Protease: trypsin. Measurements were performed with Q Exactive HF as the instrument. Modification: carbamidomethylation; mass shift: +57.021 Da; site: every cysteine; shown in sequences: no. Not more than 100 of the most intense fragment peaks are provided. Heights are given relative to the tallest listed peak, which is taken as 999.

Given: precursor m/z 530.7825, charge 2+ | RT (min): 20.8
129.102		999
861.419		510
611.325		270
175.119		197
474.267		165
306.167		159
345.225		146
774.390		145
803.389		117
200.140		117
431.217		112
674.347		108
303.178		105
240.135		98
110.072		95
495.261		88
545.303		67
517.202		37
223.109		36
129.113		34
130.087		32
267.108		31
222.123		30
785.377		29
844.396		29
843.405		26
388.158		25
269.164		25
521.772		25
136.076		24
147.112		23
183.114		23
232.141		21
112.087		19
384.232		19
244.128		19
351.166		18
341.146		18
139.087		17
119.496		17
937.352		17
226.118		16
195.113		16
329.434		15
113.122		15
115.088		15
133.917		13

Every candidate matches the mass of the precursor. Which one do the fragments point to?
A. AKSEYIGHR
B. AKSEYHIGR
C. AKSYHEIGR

The peptide is AKSYHEIGR (C).

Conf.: very high
Ion assignments: y7 861.419, y5 611.325, y1 175.119, y4 474.267, y5++ 306.167, y3 345.225, y6 774.390, b2 200.140, y7++ 431.217, H immonium 110.072, y8++ 495.261, internal SYHE 517.202, R immonium 129.113, internal HE 267.108, y7-NH3 844.396, y7-H2O 843.405, internal SYH 388.158, b3-H2O 269.164, precursor-H2O++ 521.772, Y immonium 136.076, b2-NH3 183.114, y2 232.141, R-NH3 immonium 112.087